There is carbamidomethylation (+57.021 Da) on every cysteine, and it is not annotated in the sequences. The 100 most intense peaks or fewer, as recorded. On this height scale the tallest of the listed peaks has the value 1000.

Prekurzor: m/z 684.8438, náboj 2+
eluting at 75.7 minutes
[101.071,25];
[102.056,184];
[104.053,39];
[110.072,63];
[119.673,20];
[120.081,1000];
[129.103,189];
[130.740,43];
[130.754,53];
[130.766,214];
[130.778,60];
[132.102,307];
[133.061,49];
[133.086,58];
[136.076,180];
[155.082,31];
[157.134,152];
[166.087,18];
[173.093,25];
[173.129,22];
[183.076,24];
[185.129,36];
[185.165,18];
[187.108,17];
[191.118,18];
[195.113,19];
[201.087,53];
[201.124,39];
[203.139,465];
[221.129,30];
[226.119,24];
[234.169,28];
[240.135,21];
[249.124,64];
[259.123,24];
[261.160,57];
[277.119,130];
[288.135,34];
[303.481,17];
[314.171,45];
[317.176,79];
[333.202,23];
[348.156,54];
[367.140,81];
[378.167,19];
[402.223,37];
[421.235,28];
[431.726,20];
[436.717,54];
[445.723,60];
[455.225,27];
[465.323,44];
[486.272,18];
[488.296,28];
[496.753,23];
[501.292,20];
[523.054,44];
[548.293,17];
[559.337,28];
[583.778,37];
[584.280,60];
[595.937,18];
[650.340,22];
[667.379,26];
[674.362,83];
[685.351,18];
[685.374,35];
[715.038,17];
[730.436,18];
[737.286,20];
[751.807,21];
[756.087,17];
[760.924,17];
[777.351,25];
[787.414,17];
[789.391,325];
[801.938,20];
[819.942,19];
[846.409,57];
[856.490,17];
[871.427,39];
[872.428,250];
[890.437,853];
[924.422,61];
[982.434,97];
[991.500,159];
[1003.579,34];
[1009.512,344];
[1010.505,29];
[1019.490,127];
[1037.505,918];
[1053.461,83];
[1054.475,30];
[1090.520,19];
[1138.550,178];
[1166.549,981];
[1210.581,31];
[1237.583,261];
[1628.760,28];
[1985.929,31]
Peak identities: y1 = 132.102, y2 = 203.139, b2 = 185.129, b4 = 488.296, b5 = 559.337, b6 = 674.362, b7 = 789.391, b8 = 890.437, b8(2+) = 445.723, b9 = 1037.505, b10 = 1166.549, b10(2+) = 583.778, b11 = 1237.583, y3-H2O = 314.171, b8-H2O = 872.428, b8-H2O(2+) = 436.717, b9-H2O = 1019.490, a2 = 157.134, a9 = 1009.512, a10 = 1138.550, int EA-CO = 173.093, int EA-H2O = 183.076, int EA = 201.087, int TF-CO = 221.129, int TF = 249.124, int FE = 277.119, int FEA = 348.156, int TFE = 378.167, Imm-E = 102.056, Imm-F = 120.081
Candidate peptides:
* LAFRADDTFEAL - 80%
* LARFADDTFEAL - 20%
The peaks leave doubt about the order of one residue pair.
Measured neutral mass: 1367.673 Da

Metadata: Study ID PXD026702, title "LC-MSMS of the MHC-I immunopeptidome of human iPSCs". The sample analysed here came from Homo sapiens. Proteolytic digestion was not part of the sample preparation. MS used: Q Exactive HF.